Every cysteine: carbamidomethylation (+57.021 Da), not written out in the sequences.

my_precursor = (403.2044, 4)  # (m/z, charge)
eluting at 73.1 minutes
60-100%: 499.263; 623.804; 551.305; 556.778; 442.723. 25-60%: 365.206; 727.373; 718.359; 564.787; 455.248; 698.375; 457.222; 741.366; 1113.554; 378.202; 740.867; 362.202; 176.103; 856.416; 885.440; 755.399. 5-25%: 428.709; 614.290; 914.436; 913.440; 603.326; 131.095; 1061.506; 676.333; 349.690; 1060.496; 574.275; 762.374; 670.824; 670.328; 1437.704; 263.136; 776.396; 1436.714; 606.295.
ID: ASSVHDIEGFSVHPK, probability 0.99
Modifications: none
Molecular formula: C71H108N20O23
Theoretical neutral mass: 1608.7896 Da
From protein: Voltage-gated inwardly rectifying potassium channel KCNH7 (Kcnh7, Q9ER47)
Taxon: Mus musculus
Measured neutral mass: 1608.788 Da
Interpreted peaks:
m/z 131.095: z1
m/z 176.103: c2
m/z 263.136: c3
m/z 349.690: z6++
m/z 362.202: c4
m/z 365.206: z3
m/z 378.202: z7++
m/z 428.709: c8++
m/z 442.723: z8++
m/z 457.222: c9++
m/z 499.263: c5
m/z 551.305: z5
m/z 556.778: z10++
m/z 574.275: c11++
m/z 614.290: c6
m/z 623.804: c12++
m/z 698.375: z6
m/z 718.359: z13++
m/z 727.373: c7
m/z 740.867: c14++
m/z 741.366: c14++ iso1
m/z 755.399: z7
m/z 856.416: c8
m/z 913.440: c9
m/z 914.436: c9 iso1
m/z 1060.496: c10
m/z 1061.506: c10 iso1
m/z 1113.554: z10+H
m/z 1436.714: z13+H

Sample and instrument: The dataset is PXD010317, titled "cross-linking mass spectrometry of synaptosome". The sample under study is from Mus musculus. Experimental condition: run type: fraction series; strain: C57BL/6; material: hippocampus; extract: synaptosome fraction; treatment: DSSO cross-linking; fraction: SCX fraction 18. Digested with trypsin. The peptide ions were fragmented by ETD; the mass spectrometer was LTQ Orbitrap Elite.